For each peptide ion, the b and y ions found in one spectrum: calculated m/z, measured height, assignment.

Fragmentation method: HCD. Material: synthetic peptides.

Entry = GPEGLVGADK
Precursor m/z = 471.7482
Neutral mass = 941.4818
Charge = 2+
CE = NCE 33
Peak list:
147.113; 28 <y1>
155.081; 82 <b2>
262.140; 25 <y2>
284.124; 26 <b3>
333.177; 10 <y3>
341.146; 8 <b4>
390.198; 70 <y4>
443.237; 58 <y9^2+>
454.230; 8 <b5>
489.267; 54 <y5>
602.351; 21 <y6>
659.372; 100 <y7>
788.415; 76 <y8>

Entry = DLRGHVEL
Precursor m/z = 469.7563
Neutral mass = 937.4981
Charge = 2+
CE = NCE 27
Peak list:
132.102; 5 <y1>
229.118; 11 <b2>
261.145; 7 <y2>
290.154; 24 <b5^2+>
339.688; 31 <b6^2+>
355.701; 2 <y6^2+>
360.213; 2 <y3>
385.219; 2 <b3>
404.209; 100 <b7^2+>
412.243; 16 <y7^2+>
442.241; 1 <b4>
497.272; 1 <y4>
554.293; 1 <y5>
579.300; 70 <b5>
678.368; 31 <b6>
710.394; 2 <y6>
807.411; 5 <b7>

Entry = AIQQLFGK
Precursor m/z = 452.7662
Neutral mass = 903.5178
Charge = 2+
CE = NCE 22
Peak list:
147.113; 3 <y1>
185.128; 59 <b2>
204.134; 23 <y2>
232.647; 1 <y4^2+>
313.187; 12 <b3>
351.203; 21 <y3>
360.706; 49 <y6^2+>
417.248; 16 <y7^2+>
441.246; 4 <b4>
464.287; 11 <y4>
554.330; 5 <b5>
592.345; 26 <y5>
701.398; 3 <b6>
720.404; 100 <y6>
758.420; 1 <b7>
833.488; 1 <y7>

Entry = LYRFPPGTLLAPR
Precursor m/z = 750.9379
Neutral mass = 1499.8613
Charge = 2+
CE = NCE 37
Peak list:
175.119; 38 <y1>
272.172; 19 <y2>
277.155; 17 <b2>
416.229; 10 <b7^2+>
433.256; 48 <b3>
461.279; 21 <y9^2+>
466.753; 8 <b8^2+>
580.324; 14 <b4>
612.864; 14 <y11^2+>
670.425; 6 <y6>
727.446; 8 <y7>
824.499; 38 <y8>
921.552; 100 <y9>
932.499; 16 <b8>
1045.583; 23 <b9>
1068.620; 43 <y10>
1158.667; 11 <b10>
1229.704; 13 <b11>

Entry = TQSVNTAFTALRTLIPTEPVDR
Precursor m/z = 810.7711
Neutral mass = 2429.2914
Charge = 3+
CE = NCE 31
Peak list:
175.119; 24 <y1>
230.114; 62 <b2>
317.146; 17 <b3>
407.209; 13 <y7^2+>
416.214; 3 <b4>
486.267; 14 <y4>
615.310; 3 <y5>
648.867; 3 <y11^2+>
702.342; 2 <b7>
740.928; 4 <y13^2+>
791.452; 10 <y14^2+>
813.410; 32 <y7>
864.986; 25 <y15^2+>
900.504; 22 <y16^2+>
926.494; 6 <y8>
951.028; 24 <y17^2+>
1008.050; 52 <y18^2+>
1057.584; 25 <y19^2+>
1101.100; 100 <y20^2+>

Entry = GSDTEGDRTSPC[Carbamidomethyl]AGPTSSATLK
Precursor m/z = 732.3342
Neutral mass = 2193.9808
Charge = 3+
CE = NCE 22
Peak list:
147.113; 4 <y1>
260.088; 4 <b3>
361.135; 9 <b4>
402.727; 31 <y8^2+>
431.237; 8 <y9^2+>
466.756; 4 <y10^2+>
490.178; 9 <b5>
503.707; 6 <b10^2+>
552.234; 5 <b11^2+>
595.298; 100 <y12^2+>
632.249; 20 <b12^2+>
638.814; 7 <y13^2+>
667.768; 30 <b13^2+>
696.278; 33 <b14^2+>
767.388; 6 <y15^2+>
804.446; 39 <y8>
824.902; 5 <y16^2+>
853.412; 78 <y17^2+>
861.468; 51 <y9>
917.934; 40 <y18^2+>
919.375; 6 <b9>
932.505; 20 <y10>
968.457; 19 <y19^2+>
1006.407; 44 <b10>
1025.971; 13 <y20^2+>
1092.535; 5 <y11>
1189.588; 8 <y12>
1391.549; 7 <b14>

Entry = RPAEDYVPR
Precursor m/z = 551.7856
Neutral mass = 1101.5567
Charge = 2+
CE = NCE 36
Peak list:
175.119; 29 <y1>
254.161; 7 <b2>
272.172; 31 <y2>
285.138; 1 <b5^2+>
325.198; 2 <b3>
366.669; 1 <b6^2+>
371.240; 5 <y3>
454.241; 8 <b4>
464.730; 1 <b8^2+>
473.735; 15 <y8^2+>
534.303; 100 <y4>
569.268; 88 <b5>
649.330; 14 <y5>
732.331; 34 <b6>
778.373; 12 <y6>
831.400; 31 <b7>
849.410; 18 <y7>
928.452; 6 <b8>
946.463; 59 <y8>

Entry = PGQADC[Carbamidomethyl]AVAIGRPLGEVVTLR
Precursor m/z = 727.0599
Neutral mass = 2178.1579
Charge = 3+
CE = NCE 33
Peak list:
155.081; 23 <b2>
175.119; 25 <y1>
283.140; 51 <b3>
354.177; 18 <b4>
389.251; 5 <y3>
469.204; 23 <b5>
587.388; 5 <y5>
598.859; 25 <y11^2+>
655.401; 21 <y12^2+>
690.920; 56 <y13^2+>
740.454; 35 <y14^2+>
775.972; 41 <y15^2+>
846.430; 4 <b17^2+>
855.988; 88 <y16^2+>
913.501; 84 <y17^2+>
949.020; 100 <y18^2+>
983.588; 16 <y9>
1013.049; 25 <y19^2+>
1041.560; 92 <y20^2+>

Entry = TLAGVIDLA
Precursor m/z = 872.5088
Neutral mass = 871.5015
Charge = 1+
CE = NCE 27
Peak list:
203.139; 8 <y2>
215.139; 14 <b2>
286.176; 10 <b3>
318.166; 3 <y3>
343.198; 38 <b4>
431.250; 11 <y4>
442.266; 100 <b5>
555.350; 28 <b6>
587.340; 4 <y6>
658.377; 9 <y7>
670.377; 81 <b7>
783.461; 25 <b8>

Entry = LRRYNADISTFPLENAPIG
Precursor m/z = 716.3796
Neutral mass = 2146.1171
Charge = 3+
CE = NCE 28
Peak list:
189.123; 5 <y2>
286.176; 77 <y3>
357.213; 5 <y4>
445.236; 8 <b7^2+>
471.256; 2 <y5>
501.778; 1 <b8^2+>
545.294; 1 <b9^2+>
595.817; 8 <b10^2+>
600.299; 1 <y6>
669.352; 54 <b11^2+>
717.878; 3 <b12^2+>
774.420; 24 <b13^2+>
810.436; 2 <y8>
838.941; 35 <b14^2+>
889.464; 7 <b7>
895.963; 56 <b15^2+>
931.481; 100 <b16^2+>
1337.696; 1 <b11>

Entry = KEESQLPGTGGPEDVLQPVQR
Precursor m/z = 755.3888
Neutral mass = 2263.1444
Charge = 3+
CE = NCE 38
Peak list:
175.119; 21 <y1>
250.153; 4 <y4^2+>
258.145; 5 <b2>
303.178; 9 <y2>
387.187; 6 <b3>
402.246; 6 <y3>
499.299; 100 <y4>
542.293; 1 <y9^2+>
542.767; 1 <b11^2+>
590.820; 2 <y10^2+>
602.278; 7 <b5>
627.357; 37 <y5>
655.815; 1 <b13^2+>
715.362; 32 <b6>
740.441; 52 <y6>
775.402; 4 <y15^2+>
812.415; 1 <b7>
839.510; 17 <y7>
869.436; 3 <b8>
954.537; 20 <y8>
970.484; 4 <b9>
1027.505; 2 <b10>
1083.579; 6 <y9>
1084.527; 9 <b11>
1180.632; 9 <y10>
1237.654; 4 <y11>
1294.675; 5 <y12>
1425.649; 3 <b14>
1452.744; 2 <y14>

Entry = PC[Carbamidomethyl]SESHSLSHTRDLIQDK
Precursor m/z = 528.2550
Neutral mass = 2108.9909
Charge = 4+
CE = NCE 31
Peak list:
147.113; 42 <y1>
258.091; 23 <b2>
262.140; 25 <y2>
349.632; 41 <b6^2+>
390.198; 8 <y3>
393.148; 27 <b7^2+>
474.165; 13 <b4>
498.885; 9 <b13^3+>
536.579; 15 <b14^3+>
546.285; 25 <y14^3+>
561.197; 9 <b5>
563.304; 17 <y9^2+>
574.274; 10 <b15^3+>
606.820; 39 <y10^2+>
616.960; 9 <b16^3+>
618.310; 61 <y16^3+>
655.302; 30 <b17^3+>
663.362; 36 <y11^2+>
671.653; 100 <y17^3+>
706.878; 83 <y12^2+>